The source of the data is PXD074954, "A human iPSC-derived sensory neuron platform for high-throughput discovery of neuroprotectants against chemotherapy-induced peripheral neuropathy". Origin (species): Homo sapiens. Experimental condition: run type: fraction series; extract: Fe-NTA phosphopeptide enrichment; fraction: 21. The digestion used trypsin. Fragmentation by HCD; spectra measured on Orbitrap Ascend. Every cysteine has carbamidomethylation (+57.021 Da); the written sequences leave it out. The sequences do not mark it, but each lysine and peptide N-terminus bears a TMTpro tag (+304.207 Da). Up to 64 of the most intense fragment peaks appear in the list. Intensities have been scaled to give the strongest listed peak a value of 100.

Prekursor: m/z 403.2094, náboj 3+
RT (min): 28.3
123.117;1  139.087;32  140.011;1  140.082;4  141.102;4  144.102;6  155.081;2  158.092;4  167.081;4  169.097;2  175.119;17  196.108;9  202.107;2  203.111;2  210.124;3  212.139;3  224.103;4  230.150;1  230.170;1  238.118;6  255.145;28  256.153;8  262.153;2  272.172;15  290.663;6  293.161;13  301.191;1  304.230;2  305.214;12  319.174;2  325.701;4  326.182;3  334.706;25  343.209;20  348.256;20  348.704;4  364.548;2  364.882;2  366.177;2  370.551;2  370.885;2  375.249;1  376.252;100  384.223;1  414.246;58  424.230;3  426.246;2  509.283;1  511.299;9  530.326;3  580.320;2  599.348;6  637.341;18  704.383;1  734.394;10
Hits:
#1 APGS(ph)PAAPR, confident
Formula: C43[13C]7H84N13[15N]2O17P | Calculated mass: 1206.6083 Da | Matched intensity: 71% | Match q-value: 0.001 | Taxon: Homo sapiens | Order taken from the database: P2-G3
Marked peaks: 175.119 (y1) | 272.172 (y2) | 343.209 (y3) | 414.246 (y4) | 511.299 (y5) | 256.153 (y5^2) | 376.252 (b1) | 530.326 (b3) | 158.092 (y1-17) | 255.145 (y2-17) | 326.182 (y3-17) | 580.320 (y6-98) | 290.663 (y6-98^2) | 637.341 (y7-98) | 319.174 (y7-98^2) | 734.394 (y8-98) | 599.348 (b4-98) | 348.256 (a1) | 370.551 (precursor-98^3) | 141.102 (int(PA-28)) | 155.081 (int(PG)) | 169.097 (int(PA)) | 305.214 (intact tag) | 370.885 (precursor-98^3+i)